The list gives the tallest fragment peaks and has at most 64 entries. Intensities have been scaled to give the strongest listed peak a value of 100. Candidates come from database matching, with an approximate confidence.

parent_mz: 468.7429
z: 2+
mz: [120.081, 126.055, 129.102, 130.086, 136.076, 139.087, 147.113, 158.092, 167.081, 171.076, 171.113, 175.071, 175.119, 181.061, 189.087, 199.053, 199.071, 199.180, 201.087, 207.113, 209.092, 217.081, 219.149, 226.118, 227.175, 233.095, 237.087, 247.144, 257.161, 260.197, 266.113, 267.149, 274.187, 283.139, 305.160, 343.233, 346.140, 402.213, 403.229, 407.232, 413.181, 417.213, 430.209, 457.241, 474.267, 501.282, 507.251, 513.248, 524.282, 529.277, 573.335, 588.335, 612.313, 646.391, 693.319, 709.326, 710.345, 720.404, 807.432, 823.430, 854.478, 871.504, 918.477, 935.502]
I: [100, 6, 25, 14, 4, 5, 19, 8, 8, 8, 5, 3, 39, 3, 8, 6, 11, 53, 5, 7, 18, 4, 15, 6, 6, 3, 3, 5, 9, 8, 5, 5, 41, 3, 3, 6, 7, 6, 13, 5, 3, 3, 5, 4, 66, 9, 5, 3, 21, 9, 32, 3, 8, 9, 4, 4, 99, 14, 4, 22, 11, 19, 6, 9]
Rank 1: ESFVAEVR [0.99]
Elemental formula: C41H65N11O14 | Calculated monoisotopic mass: 935.4712 Da | Bonds covered: 7 of 7 | Observed mass: 935.471 Da | Stretches of unproven order: none
Fragment annotation: 120.081 is imm(F), 474.267 is y4+, 274.187 is y2+, 175.119 is y1+, 573.335 is y5+, 219.149 is internal FV-CO, 720.404 is y6+, 403.229 is y3+, 199.071 is b2-H2O+, 257.161 is y2-NH3+, 158.092 is y1-NH3+, 189.087 is a2+, 346.140 is b3-H2O+, 201.087 is internal AE, 171.113 is internal VA, 247.144 is internal FV, 807.432 is y7+, 457.241 is y4-NH3+, 217.081 is b2+

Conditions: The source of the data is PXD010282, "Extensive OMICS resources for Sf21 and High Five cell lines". Species listed for the study: Spodoptera frugiperda and Trichoplusia ni. Experimental condition: strain: Sf21; material: cells; extract: tryptic peptides, high pH reversed-phase prefractionated; method: MaxQuant Andromeda peak list, HCD FTMS. Peptides were produced with trypsin as the protease. The peak lists were processed by MaxQuant, which moves fragments of known charge to their 1+ m/z.